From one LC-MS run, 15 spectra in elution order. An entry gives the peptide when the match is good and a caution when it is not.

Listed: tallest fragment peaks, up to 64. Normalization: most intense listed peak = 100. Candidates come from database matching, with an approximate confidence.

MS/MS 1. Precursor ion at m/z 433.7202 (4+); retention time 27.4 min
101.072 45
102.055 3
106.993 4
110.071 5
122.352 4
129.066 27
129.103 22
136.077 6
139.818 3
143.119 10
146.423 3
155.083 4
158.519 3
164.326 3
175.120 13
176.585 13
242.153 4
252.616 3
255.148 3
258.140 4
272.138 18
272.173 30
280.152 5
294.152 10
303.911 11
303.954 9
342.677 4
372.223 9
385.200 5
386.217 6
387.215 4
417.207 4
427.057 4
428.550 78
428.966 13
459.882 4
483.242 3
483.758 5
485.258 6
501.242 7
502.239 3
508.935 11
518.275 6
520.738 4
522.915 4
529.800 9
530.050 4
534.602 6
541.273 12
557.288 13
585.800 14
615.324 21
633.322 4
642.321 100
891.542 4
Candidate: unidentified
Observed mass: 1730.852 Da

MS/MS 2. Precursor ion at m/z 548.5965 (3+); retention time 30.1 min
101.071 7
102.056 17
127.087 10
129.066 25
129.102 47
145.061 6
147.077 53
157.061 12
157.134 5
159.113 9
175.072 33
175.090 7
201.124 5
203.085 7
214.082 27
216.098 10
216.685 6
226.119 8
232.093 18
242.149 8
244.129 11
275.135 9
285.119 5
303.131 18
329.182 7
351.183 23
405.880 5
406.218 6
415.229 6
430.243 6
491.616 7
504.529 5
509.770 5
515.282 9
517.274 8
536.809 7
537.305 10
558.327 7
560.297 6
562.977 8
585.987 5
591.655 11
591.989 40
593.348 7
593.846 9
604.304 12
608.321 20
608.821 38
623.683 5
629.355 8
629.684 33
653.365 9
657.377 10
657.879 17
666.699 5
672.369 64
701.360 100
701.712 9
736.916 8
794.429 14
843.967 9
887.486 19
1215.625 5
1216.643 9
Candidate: DSEPAEAGGIQRGNSR [30%]
Observed mass: 1642.768 Da
Fragment annotation: 101.071 is immonium Q, 102.056 is immonium E, 175.072 is a(2), 608.321 is y(12)++, 887.486 is y(8), 1215.625 is y(12)
Likely co-fragmented peptide: SSGALSVDKKPTSTKPSSSAPR (4+, m/z 547.80): 232.093 is b(3), 303.131 is b(4), 430.243 is y(4), 517.274 is y(5), 604.304 is y(6), 701.360 is y(7)

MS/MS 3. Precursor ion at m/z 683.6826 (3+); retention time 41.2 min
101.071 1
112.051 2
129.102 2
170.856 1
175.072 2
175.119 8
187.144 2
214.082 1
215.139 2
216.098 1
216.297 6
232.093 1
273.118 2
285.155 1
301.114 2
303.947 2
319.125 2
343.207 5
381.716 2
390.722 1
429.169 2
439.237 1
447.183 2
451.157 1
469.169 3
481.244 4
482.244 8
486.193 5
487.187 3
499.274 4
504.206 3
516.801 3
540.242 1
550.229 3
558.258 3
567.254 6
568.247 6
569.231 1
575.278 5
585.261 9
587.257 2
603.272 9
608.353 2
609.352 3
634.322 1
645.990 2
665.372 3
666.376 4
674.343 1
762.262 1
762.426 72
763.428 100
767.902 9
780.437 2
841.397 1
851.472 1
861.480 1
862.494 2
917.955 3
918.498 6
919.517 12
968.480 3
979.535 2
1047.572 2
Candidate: none found
Observed mass: 2048.026 Da
Several fragments fit a peptide of similar m/z: SSGSQGVPGPPAPAR (2+, m/z 682.85): 175.072 is b(2), 175.119 is y(1), 232.093 is b(3), 319.125 is b(4), 343.207 is y(3), 447.183 is b(5), 504.206 is b(6), 603.272 is b(7), 608.353 is y(6), 665.372 is y(7), 762.426 is y(8)

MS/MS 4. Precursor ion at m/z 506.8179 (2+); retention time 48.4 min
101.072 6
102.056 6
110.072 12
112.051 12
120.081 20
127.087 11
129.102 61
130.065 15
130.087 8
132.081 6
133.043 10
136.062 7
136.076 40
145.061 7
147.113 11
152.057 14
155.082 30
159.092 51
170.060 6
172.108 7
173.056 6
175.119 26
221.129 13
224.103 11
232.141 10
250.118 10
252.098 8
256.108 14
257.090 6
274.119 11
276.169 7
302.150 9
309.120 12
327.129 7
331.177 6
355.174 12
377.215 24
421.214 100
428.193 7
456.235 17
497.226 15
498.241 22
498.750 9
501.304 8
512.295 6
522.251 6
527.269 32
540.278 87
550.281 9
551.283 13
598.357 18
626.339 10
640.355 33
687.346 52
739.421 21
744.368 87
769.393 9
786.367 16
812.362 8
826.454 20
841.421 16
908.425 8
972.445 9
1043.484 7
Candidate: unidentified
Observed mass: 1011.621 Da
Several fragments fit a peptide of similar m/z: WSVLAGHSR (2+, m/z 506.77): 175.119 is y(1), 274.119 is b(2), 456.235 is y(4), 527.269 is y(5), 640.355 is y(6), 739.421 is y(7), 826.454 is y(8)

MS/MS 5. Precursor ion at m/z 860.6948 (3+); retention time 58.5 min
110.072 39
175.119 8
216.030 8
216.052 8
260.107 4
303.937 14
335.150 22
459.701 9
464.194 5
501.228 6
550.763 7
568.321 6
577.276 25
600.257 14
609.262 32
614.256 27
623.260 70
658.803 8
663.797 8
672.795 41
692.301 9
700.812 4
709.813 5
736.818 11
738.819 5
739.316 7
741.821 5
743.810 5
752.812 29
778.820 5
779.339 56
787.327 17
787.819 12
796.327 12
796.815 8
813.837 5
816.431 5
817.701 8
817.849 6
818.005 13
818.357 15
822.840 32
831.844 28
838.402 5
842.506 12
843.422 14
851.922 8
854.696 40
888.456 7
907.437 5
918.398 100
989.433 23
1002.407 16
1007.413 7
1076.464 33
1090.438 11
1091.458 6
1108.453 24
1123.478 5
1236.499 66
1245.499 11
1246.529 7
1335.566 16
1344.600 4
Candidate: not identified
Observed mass: 2579.063 Da

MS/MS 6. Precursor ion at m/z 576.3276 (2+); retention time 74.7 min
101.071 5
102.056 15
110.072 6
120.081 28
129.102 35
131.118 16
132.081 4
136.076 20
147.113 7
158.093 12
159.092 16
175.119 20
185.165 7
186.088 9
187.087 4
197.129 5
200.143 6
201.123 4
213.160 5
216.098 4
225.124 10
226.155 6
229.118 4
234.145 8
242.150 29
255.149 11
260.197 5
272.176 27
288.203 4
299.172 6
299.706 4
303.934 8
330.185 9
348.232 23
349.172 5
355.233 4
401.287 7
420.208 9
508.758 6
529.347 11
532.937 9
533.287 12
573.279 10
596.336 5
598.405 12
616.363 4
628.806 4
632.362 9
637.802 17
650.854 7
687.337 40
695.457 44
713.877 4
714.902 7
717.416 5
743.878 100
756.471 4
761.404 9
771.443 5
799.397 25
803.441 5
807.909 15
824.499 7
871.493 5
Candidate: none found
Observed mass: 1150.641 Da
Several fragments fit a peptide of similar m/z: FKQISQAYEVLADSK (3+, m/z 576.30): 147.113 is y(1), 234.145 is y(2), 349.172 is y(3), 420.208 is y(4), 632.362 is y(6), 761.404 is y(7), 803.441 is b(7)

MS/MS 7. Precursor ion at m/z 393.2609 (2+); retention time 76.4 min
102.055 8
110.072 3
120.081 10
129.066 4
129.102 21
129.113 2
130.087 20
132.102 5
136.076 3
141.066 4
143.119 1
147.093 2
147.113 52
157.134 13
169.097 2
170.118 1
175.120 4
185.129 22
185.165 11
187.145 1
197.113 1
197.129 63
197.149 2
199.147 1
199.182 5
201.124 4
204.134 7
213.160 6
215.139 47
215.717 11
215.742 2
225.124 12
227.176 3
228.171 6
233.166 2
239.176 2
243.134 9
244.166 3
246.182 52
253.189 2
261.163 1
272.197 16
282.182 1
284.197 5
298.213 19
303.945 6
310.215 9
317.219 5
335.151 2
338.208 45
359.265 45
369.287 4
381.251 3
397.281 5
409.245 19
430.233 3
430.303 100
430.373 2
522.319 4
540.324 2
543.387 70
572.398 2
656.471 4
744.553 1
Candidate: ELLALVK [95%]
Calculated monoisotopic mass: 784.5058 Da | Error: +1.8 ppm | Intensity explained: 77% | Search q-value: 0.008 | From protein: CDK5 regulatory subunit-associated protein 3 (Cdk5rap3, Q99LM2) | Position in protein: 178-184 | Observed mass: 784.507 Da
Fragment annotation: 102.055 is a(1), 129.102 is y(1)-H2O, 130.087 is y(1)-NH3, 147.113 is y(1), 157.134 is int(LA-CO), 185.129 is int(LA), 185.165 is int(LV-CO), 199.182 is int(LL-CO), 213.160 is int(LV), 215.139 is a(2), 225.124 is b(2)-H2O, 227.176 is int(LL), 228.171 is y(2)-H2O, 243.134 is b(2), 246.182 is y(2), 272.197 is y(5)++, 284.197 is int(ALV), 298.213 is int(LLA), 338.208 is b(3)-H2O, 359.265 is y(3), 397.281 is int(LALV), 409.245 is b(4)-H2O, 430.303 is y(4), 543.387 is y(5), 656.471 is y(6)

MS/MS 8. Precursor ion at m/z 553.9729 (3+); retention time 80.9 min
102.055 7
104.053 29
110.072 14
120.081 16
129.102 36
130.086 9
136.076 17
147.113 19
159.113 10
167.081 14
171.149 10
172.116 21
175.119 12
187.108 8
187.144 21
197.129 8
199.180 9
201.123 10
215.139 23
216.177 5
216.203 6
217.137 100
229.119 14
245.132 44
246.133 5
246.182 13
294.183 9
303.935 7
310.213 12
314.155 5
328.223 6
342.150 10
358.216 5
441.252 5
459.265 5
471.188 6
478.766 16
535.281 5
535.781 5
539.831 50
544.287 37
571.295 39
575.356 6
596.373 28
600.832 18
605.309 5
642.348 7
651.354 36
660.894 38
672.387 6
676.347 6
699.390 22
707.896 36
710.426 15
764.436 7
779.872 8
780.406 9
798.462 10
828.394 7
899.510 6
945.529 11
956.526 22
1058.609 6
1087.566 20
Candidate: unassigned
Observed mass: 1658.897 Da

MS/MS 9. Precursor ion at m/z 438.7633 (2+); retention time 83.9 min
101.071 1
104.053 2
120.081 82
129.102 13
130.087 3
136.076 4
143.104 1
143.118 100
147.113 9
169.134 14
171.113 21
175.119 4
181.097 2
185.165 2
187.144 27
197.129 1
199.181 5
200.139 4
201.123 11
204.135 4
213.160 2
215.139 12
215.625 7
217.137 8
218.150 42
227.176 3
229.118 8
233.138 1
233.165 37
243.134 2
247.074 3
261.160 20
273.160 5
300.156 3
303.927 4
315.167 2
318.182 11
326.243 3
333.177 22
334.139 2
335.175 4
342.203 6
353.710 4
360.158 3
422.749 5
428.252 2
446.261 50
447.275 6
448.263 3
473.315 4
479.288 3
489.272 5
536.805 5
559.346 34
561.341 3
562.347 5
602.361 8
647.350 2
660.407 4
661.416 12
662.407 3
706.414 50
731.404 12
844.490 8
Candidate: GLFIIDAK [95%]
Calculated monoisotopic mass: 875.5117 Da | Error: +0.4 ppm | Intensity explained: 73% | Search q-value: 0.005 | From protein: Peroxiredoxin-2 (Prdx2, Q61171) | Position in protein: 128-135 | Observed mass: 875.512 Da
Fragment annotation: 120.081 is immonium F, 129.102 is y(1)-H2O, 130.087 is y(1)-NH3, 143.118 is a(2), 147.113 is y(1), 171.113 is b(2), 199.181 is int(II-CO), 200.139 is y(2)-H2O, 201.123 is y(2)-NH3, 218.150 is y(2), 227.176 is int(II), 229.118 is int(ID), 233.165 is int(LF-CO), 261.160 is int(LF), 300.156 is int(IDA), 315.167 is y(3)-H2O, 318.182 is b(3), 333.177 is y(3), 342.203 is int(IID), 353.710 is y(6)++, 428.252 is y(4)-H2O, 446.261 is y(4), 489.272 is int(FIID), 559.346 is y(5), 706.414 is y(6)
Likely co-fragmented peptide: LMDLLEEGLKR (3+, m/z 439.58): 175.119 is y(1), 360.158 is b(3), 602.361 is y(5), 731.404 is y(6), 844.490 is y(7)

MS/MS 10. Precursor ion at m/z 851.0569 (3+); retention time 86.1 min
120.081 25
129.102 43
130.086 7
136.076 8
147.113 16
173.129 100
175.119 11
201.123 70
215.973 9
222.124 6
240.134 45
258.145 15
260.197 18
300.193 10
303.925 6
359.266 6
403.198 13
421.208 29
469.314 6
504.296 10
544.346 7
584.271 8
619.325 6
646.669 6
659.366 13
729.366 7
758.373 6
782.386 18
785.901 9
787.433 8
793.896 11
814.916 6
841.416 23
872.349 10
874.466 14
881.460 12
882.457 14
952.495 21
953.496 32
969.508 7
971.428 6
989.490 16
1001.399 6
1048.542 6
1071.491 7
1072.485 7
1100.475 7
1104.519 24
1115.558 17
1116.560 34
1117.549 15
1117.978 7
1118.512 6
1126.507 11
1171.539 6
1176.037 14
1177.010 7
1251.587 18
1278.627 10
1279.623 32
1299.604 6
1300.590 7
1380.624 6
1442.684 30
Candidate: no confident match
Observed mass: 2550.149 Da
Several fragments fit a peptide of similar m/z: EKYYYAVYDMVVR (2+, m/z 849.91): 175.119 is y(1), 258.145 is b(2), 421.208 is b(3), 504.296 is y(4), 584.271 is b(4), 619.325 is y(5), 782.386 is y(6), 881.460 is y(7), 952.495 is y(8), 1115.558 is y(9), 1278.627 is y(10)

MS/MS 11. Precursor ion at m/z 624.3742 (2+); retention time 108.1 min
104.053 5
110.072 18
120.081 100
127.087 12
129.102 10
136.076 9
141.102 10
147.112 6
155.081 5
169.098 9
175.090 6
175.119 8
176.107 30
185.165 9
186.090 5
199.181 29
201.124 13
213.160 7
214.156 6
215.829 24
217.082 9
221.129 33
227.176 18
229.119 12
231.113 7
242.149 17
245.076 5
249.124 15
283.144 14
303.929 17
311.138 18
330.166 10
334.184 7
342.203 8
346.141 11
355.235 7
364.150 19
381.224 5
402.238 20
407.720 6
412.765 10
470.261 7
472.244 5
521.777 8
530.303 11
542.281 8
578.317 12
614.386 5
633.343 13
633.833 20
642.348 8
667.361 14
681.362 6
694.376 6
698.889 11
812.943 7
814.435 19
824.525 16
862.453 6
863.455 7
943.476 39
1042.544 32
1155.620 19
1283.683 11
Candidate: FYLPILVPSAK [70%]
Observed mass: 1246.734 Da
Fragment annotation: 120.081 is immonium F, 129.102 is y(1)-H2O, 136.076 is immonium Y, 147.112 is y(1), 201.124 is y(2)-NH3, 242.149 is y(5)-H2O++, 283.144 is a(2), 311.138 is b(2), 355.235 is y(7)-H2O++, 402.238 is y(4), 412.765 is y(8)++, 614.386 is y(6), 824.525 is y(8)

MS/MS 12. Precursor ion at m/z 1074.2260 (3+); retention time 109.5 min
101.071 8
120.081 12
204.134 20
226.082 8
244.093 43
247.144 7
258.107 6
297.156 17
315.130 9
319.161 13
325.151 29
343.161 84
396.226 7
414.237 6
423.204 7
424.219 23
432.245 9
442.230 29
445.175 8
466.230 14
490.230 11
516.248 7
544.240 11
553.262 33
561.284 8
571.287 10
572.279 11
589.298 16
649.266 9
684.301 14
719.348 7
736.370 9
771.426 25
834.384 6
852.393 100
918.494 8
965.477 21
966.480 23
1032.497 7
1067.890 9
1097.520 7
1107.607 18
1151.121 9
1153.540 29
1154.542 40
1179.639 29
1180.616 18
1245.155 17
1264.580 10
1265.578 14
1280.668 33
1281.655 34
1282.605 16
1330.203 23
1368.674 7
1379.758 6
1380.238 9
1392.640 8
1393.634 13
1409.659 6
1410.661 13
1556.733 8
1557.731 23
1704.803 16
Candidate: not identified
Observed mass: 3219.656 Da
Several fragments fit a peptide of similar m/z: ENVVFFQQGMLPAMSFDGK (2+, m/z 1073.01): 204.134 is y(2), 244.093 is b(2), 319.161 is y(3), 343.161 is b(3), 442.230 is b(4), 466.230 is y(4), 553.262 is y(5), 589.298 is b(5), 684.301 is y(6), 736.370 is b(6), 852.393 is y(8), 965.477 is y(9), 1153.540 is y(11), 1409.659 is y(13), 1556.733 is y(14)

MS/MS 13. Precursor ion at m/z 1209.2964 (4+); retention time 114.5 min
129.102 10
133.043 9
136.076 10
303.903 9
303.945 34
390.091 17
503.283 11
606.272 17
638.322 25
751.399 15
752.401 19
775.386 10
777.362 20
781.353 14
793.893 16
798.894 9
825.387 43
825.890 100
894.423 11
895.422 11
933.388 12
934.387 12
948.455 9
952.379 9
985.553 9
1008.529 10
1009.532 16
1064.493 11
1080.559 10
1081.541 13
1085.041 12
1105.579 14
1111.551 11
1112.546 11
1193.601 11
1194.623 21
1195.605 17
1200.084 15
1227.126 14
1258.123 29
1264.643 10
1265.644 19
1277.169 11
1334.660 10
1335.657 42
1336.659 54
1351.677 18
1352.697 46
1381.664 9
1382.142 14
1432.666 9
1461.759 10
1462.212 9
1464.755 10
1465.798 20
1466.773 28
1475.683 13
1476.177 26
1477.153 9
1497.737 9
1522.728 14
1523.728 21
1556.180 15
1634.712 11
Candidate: no reliable match
Observed mass: 4833.156 Da

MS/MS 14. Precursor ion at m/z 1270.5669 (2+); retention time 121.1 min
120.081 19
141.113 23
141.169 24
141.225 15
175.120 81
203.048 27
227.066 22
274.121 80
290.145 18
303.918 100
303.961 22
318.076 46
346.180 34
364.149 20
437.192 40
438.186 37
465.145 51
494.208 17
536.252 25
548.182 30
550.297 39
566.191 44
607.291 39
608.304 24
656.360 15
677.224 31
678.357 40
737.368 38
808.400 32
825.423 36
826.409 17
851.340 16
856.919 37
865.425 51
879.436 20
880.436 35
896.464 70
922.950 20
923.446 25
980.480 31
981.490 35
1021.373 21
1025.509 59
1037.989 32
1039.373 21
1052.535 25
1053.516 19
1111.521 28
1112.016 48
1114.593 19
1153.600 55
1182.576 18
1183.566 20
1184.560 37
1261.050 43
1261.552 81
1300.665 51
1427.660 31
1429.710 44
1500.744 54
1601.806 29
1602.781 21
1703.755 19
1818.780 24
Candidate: none found
Observed mass: 2539.119 Da

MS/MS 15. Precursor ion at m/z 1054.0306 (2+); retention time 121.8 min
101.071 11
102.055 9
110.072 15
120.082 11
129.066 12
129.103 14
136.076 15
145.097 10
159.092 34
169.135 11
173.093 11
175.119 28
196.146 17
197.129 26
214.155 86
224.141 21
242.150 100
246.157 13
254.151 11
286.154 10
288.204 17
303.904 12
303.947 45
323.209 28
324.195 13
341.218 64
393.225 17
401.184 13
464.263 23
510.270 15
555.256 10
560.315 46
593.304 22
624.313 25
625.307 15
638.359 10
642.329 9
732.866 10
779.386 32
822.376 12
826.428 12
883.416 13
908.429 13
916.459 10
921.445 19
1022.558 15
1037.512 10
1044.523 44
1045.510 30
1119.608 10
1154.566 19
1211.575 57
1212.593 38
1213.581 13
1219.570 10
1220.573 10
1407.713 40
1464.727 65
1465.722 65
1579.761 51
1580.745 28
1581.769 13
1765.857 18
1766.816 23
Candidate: none found
Observed mass: 2106.047 Da
Several fragments fit a peptide of similar m/z: QIVWNGPVGVFEWEAFAR (2+, m/z 1053.04): 175.119 is y(1), 242.150 is b(2), 246.157 is y(2), 341.218 is b(3), 393.225 is y(3), 464.263 is y(4), 593.304 is y(5), 779.386 is y(6), 908.429 is y(7), 1154.566 is y(9), 1407.713 is y(12), 1464.727 is y(13)

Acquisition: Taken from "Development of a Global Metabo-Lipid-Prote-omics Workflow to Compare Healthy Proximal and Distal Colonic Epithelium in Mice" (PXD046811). The sample is from Mus musculus. Recorded for this sample: genotype: wild type; health: healthy. The digestion used trypsin. The spectra come from Q Exactive HF-X, and fragmentation was by HCD.